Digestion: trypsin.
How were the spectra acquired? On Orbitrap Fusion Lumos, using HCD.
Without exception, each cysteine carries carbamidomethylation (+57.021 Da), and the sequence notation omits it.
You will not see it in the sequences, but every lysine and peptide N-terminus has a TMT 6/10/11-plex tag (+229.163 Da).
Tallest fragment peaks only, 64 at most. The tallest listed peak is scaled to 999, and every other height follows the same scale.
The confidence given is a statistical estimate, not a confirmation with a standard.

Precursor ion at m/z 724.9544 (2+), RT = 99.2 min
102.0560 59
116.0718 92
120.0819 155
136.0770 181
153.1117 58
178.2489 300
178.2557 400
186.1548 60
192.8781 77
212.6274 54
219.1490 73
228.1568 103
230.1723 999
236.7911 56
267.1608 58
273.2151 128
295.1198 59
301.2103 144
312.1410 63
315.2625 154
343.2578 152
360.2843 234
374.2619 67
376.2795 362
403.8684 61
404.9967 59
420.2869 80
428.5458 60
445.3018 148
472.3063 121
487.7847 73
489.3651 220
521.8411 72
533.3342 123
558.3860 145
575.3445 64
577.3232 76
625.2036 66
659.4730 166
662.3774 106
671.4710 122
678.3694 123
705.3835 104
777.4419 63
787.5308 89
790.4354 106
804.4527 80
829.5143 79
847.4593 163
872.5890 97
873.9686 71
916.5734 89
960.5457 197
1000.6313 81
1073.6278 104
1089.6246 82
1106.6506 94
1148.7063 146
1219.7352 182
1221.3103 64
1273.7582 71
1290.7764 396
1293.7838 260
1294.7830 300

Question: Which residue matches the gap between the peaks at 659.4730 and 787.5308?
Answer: Gap: 128.0578 | Match: glutamine (Q) | Residue mass: 128.0586

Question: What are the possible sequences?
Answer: LW[Trp->Kynurenin]EQGLLK (90%)

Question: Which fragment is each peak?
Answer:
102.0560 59 immonium E
116.0718 92 n/a
120.0819 155 n/a
136.0770 181 n/a
153.1117 58 n/a
178.2489 300 n/a
178.2557 400 n/a
186.1548 60 n/a
192.8781 77 n/a
212.6274 54 n/a
219.1490 73 n/a
228.1568 103 n/a
230.1723 999 cleaved tag
236.7911 56 n/a
267.1608 58 n/a
273.2151 128 n/a
295.1198 59 n/a
301.2103 144 n/a
312.1410 63 n/a
315.2625 154 a1
343.2578 152 b1
360.2843 234 n/a
374.2619 67 n/a
376.2795 362 y1
403.8684 61 n/a
404.9967 59 n/a
420.2869 80 n/a
428.5458 60 n/a
445.3018 148 n/a
472.3063 121 n/a
487.7847 73 n/a
489.3651 220 y2
521.8411 72 n/a
533.3342 123 b2
558.3860 145 n/a
575.3445 64 n/a
577.3232 76 n/a
625.2036 66 n/a
659.4730 166 y4
662.3774 106 b3
671.4710 122 n/a
678.3694 123 n/a
705.3835 104 n/a
777.4419 63 n/a
787.5308 89 y5
790.4354 106 b4
804.4527 80 n/a
829.5143 79 n/a
847.4593 163 b5
872.5890 97 n/a
873.9686 71 n/a
916.5734 89 y6
960.5457 197 b6
1000.6313 81 n/a
1073.6278 104 b7
1089.6246 82 y7-NH3
1106.6506 94 y7
1148.7063 146 n/a
1219.7352 182 n/a
1221.3103 64 n/a
1273.7582 71 n/a
1290.7764 396 n/a
1293.7838 260 n/a
1294.7830 300 n/a

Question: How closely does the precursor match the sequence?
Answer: The calculated m/z equals 724.9475; accordingly, the error equals +9.5 ppm.

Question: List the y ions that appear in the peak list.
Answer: y1, y2, y4, y5, y6 and y7.

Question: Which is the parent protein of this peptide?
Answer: Aluminium resistance family protein (Dhaf_2723, B8FWD7), residues 413 to 420.

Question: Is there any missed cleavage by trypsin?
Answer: No, none.